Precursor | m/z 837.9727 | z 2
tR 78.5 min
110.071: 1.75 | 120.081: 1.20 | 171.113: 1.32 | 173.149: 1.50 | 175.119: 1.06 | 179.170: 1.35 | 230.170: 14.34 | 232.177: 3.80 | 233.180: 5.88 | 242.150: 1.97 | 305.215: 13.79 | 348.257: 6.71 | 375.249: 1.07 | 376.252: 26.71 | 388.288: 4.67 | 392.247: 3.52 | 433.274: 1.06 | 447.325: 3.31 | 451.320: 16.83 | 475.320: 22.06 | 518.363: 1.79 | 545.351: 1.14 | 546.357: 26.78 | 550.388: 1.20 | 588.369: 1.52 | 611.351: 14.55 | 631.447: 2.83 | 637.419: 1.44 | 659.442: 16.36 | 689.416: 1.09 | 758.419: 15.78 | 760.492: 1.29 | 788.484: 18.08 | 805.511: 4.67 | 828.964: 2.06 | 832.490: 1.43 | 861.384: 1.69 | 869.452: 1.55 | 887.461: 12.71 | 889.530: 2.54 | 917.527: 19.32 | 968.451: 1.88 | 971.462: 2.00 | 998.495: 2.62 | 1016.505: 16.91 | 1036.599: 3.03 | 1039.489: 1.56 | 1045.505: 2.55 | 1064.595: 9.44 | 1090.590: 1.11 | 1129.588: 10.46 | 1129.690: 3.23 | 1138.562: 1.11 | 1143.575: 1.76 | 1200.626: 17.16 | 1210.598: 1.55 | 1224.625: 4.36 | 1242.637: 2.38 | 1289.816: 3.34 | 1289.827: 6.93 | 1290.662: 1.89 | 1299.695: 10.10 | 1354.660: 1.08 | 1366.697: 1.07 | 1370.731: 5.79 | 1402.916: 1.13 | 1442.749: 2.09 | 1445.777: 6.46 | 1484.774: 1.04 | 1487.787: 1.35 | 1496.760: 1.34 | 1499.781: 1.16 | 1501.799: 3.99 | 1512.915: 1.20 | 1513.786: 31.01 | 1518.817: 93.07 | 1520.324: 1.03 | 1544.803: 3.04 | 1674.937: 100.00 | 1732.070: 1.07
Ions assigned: [(451.320, "y1"), (611.351, "y2"), (758.419, "y3"), (887.461, "y4"), (1016.505, "y5"), (1129.588, "y6"), (1200.626, "y7"), (1299.695, "y8"), (376.252, "b1"), (475.320, "b2"), (546.357, "b3"), (659.442, "b4"), (788.484, "b5"), (917.527, "b6"), (1064.595, "b7"), (1224.625, "b8"), (869.452, "y4-H2O"), (998.495, "y5-H2O"), (348.257, "a1"), (447.325, "a2"), (518.363, "a3"), (631.447, "a4"), (760.492, "a5"), (889.530, "a6"), (1036.599, "a7"), (828.964, "parent-H2O 2+"), (1674.937, "parent"), (171.113, "internal VA"), (120.081, "immonium F"), (305.215, "intact tag")]
Plausible peptides:
- [TMTpro]-AVAIEEFC[Carbamidomethyl]K[TMTpro] | 0.99
Elemental formula: C63[13C]14H125N13[15N]4O21S; Calculated monoisotopic mass: 1673.9308 Da; Precursor mass error: +0.0 ppm; Explained intensity: 62%; Bond coverage: 8 of 8; Protein: Palmitoyl-protein thioesterase ABHD10, mitochondrial (Abhd10, Q5I0K5); Location: 84-92; Precursor neutral mass: 1673.931 Da; Order taken from the database: none

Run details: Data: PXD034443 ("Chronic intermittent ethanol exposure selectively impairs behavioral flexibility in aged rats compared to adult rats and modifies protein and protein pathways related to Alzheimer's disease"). The sample originates from Rattus norvegicus. Conditions of this sample: material: hippocampus; time: young adult (8 weeks old at start); tmt mix: ethanol gavage and water gavage rats; fraction: 2. Digestion enzyme: trypsin. Acquisition instrument: Q Exactive HF.